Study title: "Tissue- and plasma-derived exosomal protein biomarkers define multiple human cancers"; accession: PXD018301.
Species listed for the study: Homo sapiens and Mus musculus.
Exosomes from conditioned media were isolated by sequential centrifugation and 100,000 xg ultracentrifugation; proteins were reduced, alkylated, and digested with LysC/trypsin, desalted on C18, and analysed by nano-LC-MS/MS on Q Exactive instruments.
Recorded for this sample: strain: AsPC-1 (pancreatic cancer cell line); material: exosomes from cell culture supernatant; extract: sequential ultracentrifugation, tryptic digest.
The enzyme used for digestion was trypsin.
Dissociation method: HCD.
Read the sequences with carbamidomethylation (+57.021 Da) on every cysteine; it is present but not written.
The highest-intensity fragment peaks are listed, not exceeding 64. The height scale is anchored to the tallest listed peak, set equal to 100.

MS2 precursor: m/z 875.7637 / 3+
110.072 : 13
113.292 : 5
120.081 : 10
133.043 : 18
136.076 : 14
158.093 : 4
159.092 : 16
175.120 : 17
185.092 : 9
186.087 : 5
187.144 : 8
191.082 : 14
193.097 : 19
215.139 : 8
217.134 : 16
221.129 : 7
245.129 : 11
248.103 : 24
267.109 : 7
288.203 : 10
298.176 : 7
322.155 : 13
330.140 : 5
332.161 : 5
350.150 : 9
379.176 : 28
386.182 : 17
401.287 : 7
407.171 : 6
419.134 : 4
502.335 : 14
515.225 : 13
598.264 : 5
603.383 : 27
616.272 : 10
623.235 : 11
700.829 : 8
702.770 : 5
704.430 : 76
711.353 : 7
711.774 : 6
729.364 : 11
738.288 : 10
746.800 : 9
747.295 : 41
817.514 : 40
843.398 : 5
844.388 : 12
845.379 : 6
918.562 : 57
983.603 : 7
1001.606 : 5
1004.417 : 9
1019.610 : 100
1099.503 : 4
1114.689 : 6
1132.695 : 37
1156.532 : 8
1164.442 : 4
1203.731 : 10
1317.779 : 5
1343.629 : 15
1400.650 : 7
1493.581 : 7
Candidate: TFHETLN[Deamidated]CCGSNALTTLTTTILR
Estimated confidence: very strong, 99%
Mods: deamidation on N7 | Monoisotopic mass: 2624.2574 Da | Explained intensity: 70% | Backbone bonds with an ion: 19 of 22 | Source protein: CD81 antigen (Cd81, P35762) | Protein's organism: Mus musculus | Neutral mass: 2624.269 Da | Residues whose order the peaks leave open: T1-H3, G10-S11
Marked peaks:
110.072 : 13 immonium H
113.292 : 5 unknown
120.081 : 10 immonium F
133.043 : 18 immonium C(cam)
136.076 : 14 unknown
158.093 : 4 y1-NH3
159.092 : 16 unknown
175.120 : 17 y1
185.092 : 9 unknown
186.087 : 5 int NA
187.144 : 8 int TL-CO
191.082 : 14 unknown
193.097 : 19 unknown
215.139 : 8 int TL
217.134 : 16 unknown
221.129 : 7 a2
245.129 : 11 unknown
248.103 : 24 unknown
267.109 : 7 int HE
288.203 : 10 y2
298.176 : 7 unknown
322.155 : 13 unknown
330.140 : 5 int GSNA
332.161 : 5 unknown
350.150 : 9 unknown
379.176 : 28 unknown
386.182 : 17 b3
401.287 : 7 y3
407.171 : 6 unknown
419.134 : 4 int CGSN
502.335 : 14 y4
515.225 : 13 b4
598.264 : 5 b5-H2O
603.383 : 27 y5
616.272 : 10 b5
623.235 : 11 unknown
700.829 : 8 unknown
702.770 : 5 b12-H2O^2
704.430 : 76 y6
711.353 : 7 b6-H2O
711.774 : 6 b12^2
729.364 : 11 b6
738.288 : 10 b13-H2O^2
746.800 : 9 unknown
747.295 : 41 b13^2
817.514 : 40 y7
843.398 : 5 unknown
844.388 : 12 b7
845.379 : 6 unknown
918.562 : 57 y8
983.603 : 7 unknown
1001.606 : 5 y9-H2O
1004.417 : 9 b8
1019.610 : 100 y9
1099.503 : 4 unknown
1114.689 : 6 y10-H2O
1132.695 : 37 y10
1156.532 : 8 unknown
1164.442 : 4 b9
1203.731 : 10 y11
1317.779 : 5 y12
1343.629 : 15 unknown
1400.650 : 7 unknown
1493.581 : 7 b13